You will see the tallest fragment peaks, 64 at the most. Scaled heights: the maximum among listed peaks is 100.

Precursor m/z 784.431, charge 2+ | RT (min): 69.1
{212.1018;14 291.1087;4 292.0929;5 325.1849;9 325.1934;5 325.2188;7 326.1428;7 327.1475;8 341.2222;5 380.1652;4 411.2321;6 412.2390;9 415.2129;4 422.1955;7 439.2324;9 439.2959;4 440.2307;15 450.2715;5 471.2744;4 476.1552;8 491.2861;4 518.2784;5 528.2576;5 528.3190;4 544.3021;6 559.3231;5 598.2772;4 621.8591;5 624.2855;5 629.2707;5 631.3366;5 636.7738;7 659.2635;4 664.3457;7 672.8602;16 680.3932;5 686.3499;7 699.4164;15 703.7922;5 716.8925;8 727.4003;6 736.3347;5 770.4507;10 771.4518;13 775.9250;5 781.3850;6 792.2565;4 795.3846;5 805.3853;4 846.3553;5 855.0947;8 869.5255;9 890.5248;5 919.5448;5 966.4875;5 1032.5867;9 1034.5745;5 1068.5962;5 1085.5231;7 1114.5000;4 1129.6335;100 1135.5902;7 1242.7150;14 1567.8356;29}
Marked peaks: 212.1018: b2, 325.1849: int(PNL), 326.1428: b3, 411.2321: a4, 422.1955: b4-NH3, 439.2324: b4, 471.2744: y5-H2O, 518.2784: b5-H2O, 621.8591: y12^2, 699.4164: y7, 727.4003: y14^2, 770.4507: y8, 775.9250: precursor-NH3^2, 781.3850: b7-NH3, 869.5255: y9, 966.4875: b9, 1032.5867: y10, 1129.6335: y11, 1242.7150: y12
Rank 1: NPNLPYVAPISGGLR
Estimated confidence: 99%
PTMs: none; Formula: C71H114N20O20; Calculated mass: 1566.8518 Da; Share of listed intensity explained: 46%; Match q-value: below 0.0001; Neutral mass: 1566.847 Da

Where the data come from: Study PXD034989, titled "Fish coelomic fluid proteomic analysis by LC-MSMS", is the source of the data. The protease here was trypsin. The spectra were recorded on timsTOF Pro.